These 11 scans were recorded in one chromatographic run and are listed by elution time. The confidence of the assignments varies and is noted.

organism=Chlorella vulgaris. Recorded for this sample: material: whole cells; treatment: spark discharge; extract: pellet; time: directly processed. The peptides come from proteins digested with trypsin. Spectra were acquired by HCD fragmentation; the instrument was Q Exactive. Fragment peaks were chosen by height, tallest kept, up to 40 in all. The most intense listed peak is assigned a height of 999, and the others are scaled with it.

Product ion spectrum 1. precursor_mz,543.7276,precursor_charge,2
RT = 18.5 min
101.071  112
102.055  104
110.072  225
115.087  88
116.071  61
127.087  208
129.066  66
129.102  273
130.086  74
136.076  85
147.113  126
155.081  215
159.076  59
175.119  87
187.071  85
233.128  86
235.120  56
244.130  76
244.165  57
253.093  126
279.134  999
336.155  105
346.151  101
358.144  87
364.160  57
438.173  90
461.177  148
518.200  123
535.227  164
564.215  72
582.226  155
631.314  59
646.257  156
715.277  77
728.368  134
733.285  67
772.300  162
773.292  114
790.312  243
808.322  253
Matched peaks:
* 279.134 = y2
* 336.155 = y3
* 364.160 = b3
* 808.322 = b8
* 346.151 = b3-18
* 461.177 = b4-18
* 518.200 = b5-18
* 646.257 = b6-18
* 733.285 = b7-18
* 790.312 = b8-18
* 102.055 = a1
* 127.087 = internal GP-28
* 155.081 = internal GP
* 235.120 = internal PH
* 253.093 = internal HD
* 438.173 = internal HDGQ
* 535.227 = internal PHDGQ
* 101.071 = immonium Q
* 110.072 = immonium H
* 136.076 = immonium Y
Best match: EPHDGQSGPY
How sure: likely

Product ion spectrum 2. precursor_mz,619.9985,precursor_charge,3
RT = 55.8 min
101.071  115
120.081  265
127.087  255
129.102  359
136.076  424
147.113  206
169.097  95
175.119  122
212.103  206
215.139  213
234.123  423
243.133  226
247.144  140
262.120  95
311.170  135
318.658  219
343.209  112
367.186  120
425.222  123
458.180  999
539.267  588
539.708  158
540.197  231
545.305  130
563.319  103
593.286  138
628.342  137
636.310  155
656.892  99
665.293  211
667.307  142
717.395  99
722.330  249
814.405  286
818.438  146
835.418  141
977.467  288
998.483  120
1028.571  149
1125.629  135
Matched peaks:
* 147.113 = y1
* 545.305 = y5
* 717.395 = y7
* 818.438 = y8
* 1028.571 = y10
* 1125.629 = y11
* 563.319 = y11(2+)
* 212.103 = b2
* 311.170 = b3
* 539.267 = b5
* 636.310 = b6
* 129.102 = y1-18
* 127.087 = a1
* 101.071 = immonium Q
Best match: [Carbamidomethyl]-PGVNNPPPPITTAAAQQK
How sure: likely

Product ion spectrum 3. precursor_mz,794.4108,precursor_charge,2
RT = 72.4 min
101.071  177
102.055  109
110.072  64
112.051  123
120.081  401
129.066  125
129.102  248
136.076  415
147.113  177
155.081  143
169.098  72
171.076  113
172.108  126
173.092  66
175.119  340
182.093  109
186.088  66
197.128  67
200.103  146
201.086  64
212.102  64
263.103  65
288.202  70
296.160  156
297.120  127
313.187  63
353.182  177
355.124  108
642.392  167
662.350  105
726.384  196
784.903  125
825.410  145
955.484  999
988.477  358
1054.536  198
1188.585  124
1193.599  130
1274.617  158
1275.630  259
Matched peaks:
* 175.119 = y1
* 288.202 = y2
* 955.484 = y8
* 200.103 = b2
* 313.187 = b3
* 182.093 = b2-18
* 296.160 = b3-17
* 353.182 = b4-17
* 101.071 = a1
* 172.108 = a2
* 784.903 = precursor-18(2+)
* 197.128 = internal VP
* 102.055 = immonium E
* 136.076 = immonium Y
Best match: QALGYVPESQPELR via the M+1 peak
How sure: very likely
Molecular formula: C70H111N19O23

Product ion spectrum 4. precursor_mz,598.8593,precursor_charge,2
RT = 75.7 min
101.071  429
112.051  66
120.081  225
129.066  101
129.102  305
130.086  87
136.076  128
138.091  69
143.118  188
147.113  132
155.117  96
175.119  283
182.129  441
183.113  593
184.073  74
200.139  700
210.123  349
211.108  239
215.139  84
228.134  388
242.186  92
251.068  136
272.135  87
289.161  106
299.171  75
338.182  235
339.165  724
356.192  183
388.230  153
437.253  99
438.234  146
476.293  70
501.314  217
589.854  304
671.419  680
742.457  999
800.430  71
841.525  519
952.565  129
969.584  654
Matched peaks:
* 175.119 = y1
* 289.161 = y2
* 388.230 = y3
* 501.314 = y4
* 671.419 = y6
* 742.457 = y7
* 841.525 = y8
* 969.584 = y9
* 228.134 = b2
* 356.192 = b3
* 272.135 = y2-17
* 952.565 = y9-17
* 210.123 = b2-18
* 211.108 = b2-17
* 338.182 = b3-18
* 339.165 = b3-17
* 437.253 = b4-18
* 438.234 = b4-17
* 101.071 = a1
* 200.139 = a2
* 589.854 = precursor-18(2+)
* 129.066 = internal AG
* 299.171 = internal QVA
Best match: QVQVAGLLVNR
How sure: near certain
Molecular formula: C52H93N17O15
Precursor error: +0.3 ppm

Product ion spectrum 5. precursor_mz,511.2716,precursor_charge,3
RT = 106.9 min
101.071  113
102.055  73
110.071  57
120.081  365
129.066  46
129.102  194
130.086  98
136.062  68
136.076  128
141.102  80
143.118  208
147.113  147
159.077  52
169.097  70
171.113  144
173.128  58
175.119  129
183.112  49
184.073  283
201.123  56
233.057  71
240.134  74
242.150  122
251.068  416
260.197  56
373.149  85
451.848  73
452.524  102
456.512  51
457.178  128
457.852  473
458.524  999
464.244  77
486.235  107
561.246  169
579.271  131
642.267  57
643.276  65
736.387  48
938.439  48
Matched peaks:
* 147.113 = y1
* 260.197 = y2
* 736.387 = y6
* 938.439 = y8
* 171.113 = b2
* 242.150 = b3
* 129.102 = y1-18
* 130.086 = y1-17
* 143.118 = a2
* 240.134 = internal PAA
* 102.055 = immonium E
* 120.081 = immonium F
Best match: AVALPAASDAEEFLK
How sure: very likely
Molecular formula: C69H110N16O23
Precursor error: -0.0 ppm

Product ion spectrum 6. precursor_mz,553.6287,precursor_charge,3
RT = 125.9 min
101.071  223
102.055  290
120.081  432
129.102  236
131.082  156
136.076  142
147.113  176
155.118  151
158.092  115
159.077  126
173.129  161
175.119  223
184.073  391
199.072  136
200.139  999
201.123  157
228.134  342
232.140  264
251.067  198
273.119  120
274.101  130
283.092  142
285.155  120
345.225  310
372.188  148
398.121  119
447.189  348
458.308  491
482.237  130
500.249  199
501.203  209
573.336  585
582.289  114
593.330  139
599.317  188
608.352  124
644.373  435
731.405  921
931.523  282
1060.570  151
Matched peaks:
* 175.119 = y1
* 232.140 = y2
* 345.225 = y3
* 458.308 = y4
* 573.336 = y5
* 644.373 = y6
* 731.405 = y7
* 931.523 = y9
* 1060.570 = y10
* 228.134 = b2
* 285.155 = b3
* 372.188 = b4
* 500.249 = b5
* 599.317 = b6
* 158.092 = y1-17
* 482.237 = b5-18
* 582.289 = b6-17
* 200.139 = a2
* 131.082 = internal SA-28
* 159.077 = internal SA
* 173.129 = internal SL-28
* 201.123 = internal SL
* 273.119 = internal GSQ
* 101.071 = immonium Q
* 102.055 = immonium E
Best match: [Carbamidomethyl]-GLGSQVESLSADILGR
How sure: likely

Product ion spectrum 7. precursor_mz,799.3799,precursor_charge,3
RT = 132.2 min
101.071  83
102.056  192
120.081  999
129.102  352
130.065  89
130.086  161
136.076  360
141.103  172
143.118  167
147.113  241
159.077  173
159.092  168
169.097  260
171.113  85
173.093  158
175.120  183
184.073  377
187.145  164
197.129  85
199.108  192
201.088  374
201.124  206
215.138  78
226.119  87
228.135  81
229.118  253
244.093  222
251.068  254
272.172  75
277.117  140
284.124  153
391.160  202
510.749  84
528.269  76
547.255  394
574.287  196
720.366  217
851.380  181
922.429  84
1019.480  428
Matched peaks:
* 147.113 = y1
* 922.429 = y8
* 1019.480 = y9
* 201.088 = b2
* 528.269 = b5
* 129.102 = y1-18
* 130.086 = y1-17
* 547.255 = y4-18
* 173.093 = a2
* 284.124 = internal DPA
* 574.287 = internal PTIFD
* 101.071 = immonium Q
* 102.056 = immonium E
* 120.081 = immonium F
* 159.092 = immonium W
Best match: AEVEVFEPTIFDPATGQW[Oxidation]SEK
How sure: long shot

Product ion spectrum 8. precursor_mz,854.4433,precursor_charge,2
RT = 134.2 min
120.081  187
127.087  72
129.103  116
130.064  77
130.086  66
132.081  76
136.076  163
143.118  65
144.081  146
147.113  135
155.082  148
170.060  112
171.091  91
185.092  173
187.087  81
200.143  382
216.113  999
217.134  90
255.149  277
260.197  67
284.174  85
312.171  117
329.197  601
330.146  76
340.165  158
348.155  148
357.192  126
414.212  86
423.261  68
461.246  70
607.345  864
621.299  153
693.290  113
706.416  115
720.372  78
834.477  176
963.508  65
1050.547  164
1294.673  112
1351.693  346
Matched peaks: no assignments
Best match: unassigned

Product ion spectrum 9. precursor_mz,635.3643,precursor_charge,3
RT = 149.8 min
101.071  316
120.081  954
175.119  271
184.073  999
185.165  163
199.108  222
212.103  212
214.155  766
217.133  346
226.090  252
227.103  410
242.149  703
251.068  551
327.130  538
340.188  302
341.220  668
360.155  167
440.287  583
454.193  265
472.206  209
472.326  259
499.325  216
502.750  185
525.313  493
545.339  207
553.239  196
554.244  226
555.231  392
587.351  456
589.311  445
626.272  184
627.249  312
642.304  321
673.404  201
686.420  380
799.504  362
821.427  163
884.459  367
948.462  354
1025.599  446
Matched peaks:
* 175.119 = y1
* 472.326 = y4
* 587.351 = y5
* 686.420 = y6
* 799.504 = y7
* 1025.599 = y9
* 242.149 = b2
* 341.220 = b3
* 440.287 = b4
* 101.071 = a1
* 214.155 = a2
* 327.130 = internal PND
* 340.188 = internal PEL
Best match: [Carbamidomethyl]-ALVVLPNDPELVDILAR
How sure: likely

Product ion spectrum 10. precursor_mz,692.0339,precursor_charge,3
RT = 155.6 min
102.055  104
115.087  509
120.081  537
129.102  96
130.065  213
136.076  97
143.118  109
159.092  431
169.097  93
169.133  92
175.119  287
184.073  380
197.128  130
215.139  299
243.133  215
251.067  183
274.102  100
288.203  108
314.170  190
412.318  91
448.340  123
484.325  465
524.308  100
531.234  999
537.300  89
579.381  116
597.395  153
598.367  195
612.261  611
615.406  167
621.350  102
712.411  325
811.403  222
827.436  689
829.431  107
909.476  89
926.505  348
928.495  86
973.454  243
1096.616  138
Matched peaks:
* 175.119 = y1
* 288.203 = y2
* 484.325 = y4
* 598.367 = y5
* 712.411 = y6
* 827.436 = y7
* 926.505 = y8
* 1096.616 = y10
* 243.133 = b2
* 314.170 = b3
* 909.476 = y8-17
* 829.431 = b7-18
* 102.055 = a1
* 215.139 = a2
* 169.133 = internal PV-28
* 197.128 = internal PV
* 274.102 = internal SEG
* 120.081 = immonium F
* 159.092 = immonium W
Best match: ELALWFSEGLVDNNPVLR via the M+2 peak
How sure: near certain
Molecular formula: C95H146N24O28

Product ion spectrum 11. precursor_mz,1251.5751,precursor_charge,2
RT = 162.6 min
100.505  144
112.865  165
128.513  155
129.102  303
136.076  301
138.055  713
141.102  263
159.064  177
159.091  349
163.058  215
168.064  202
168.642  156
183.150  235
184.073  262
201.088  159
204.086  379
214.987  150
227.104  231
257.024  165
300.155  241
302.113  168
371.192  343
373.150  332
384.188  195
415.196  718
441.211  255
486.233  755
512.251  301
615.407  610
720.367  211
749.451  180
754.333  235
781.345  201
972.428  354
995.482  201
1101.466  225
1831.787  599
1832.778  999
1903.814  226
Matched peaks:
* 754.333 = y7
* 972.428 = y9
* 1101.466 = y10
* 1831.787 = y16
* 415.196 = b3
* 486.233 = b4
* 129.102 = y1-18
* 300.155 = internal DAL
* 371.192 = internal DALA
* 373.150 = internal WDA
* 136.076 = immonium Y
* 159.091 = immonium W
* 1832.778 = y16+i
Best match: LWDALAPEEFDLEAFNAGDYSK via the M+1 peak
How sure: very likely
Molecular formula: C115H161N25O38